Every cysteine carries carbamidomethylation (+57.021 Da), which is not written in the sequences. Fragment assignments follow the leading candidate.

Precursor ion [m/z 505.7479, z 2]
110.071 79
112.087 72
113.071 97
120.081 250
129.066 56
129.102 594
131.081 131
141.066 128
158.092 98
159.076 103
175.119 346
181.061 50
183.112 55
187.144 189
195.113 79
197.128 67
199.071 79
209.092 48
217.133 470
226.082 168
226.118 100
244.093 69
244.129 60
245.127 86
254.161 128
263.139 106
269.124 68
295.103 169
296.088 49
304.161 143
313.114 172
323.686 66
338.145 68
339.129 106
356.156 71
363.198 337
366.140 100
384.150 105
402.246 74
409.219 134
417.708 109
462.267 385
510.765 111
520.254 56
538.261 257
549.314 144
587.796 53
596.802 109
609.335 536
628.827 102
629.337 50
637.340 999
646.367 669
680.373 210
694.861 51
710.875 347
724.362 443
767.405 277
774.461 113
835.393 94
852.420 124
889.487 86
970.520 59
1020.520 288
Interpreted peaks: 175.119 y1 +R; 363.198 y3 +ST; 462.267 y4 +V; 609.335 y5 +F; 680.373 y6 +A; 767.405 y7 +S; 244.093 b2 +EN; 158.092 y1-NH3; 226.082 b2-H2O; 313.114 b3-H2O; 384.150 b4-H2O; 112.087 immonium R-NH3; 120.081 immonium F
Proposed peptides:
#1 ENSAFVSTR	near certain
Mods: none
Formula: C42H67N13O16
Theoretical neutral mass: 1009.4829 Da
Mass error: -1.6 ppm
Measured neutral mass: 1009.481 Da
Peptide ends: one end was not made by the enzyme

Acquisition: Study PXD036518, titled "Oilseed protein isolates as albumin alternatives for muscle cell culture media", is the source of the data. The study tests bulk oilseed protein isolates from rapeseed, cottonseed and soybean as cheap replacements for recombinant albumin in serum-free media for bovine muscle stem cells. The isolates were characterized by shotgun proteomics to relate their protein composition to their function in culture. Recorded for this sample: organism: Glycine max; material: soybean protein isolate; extract: alkaline extraction, acid precipitation, soluble at pH 7.2, ultrafiltration 3 kDa. Proteolysis was carried out with trypsin. Note that the data were acquired on Orbitrap Exploris 480 with HCD fragmentation.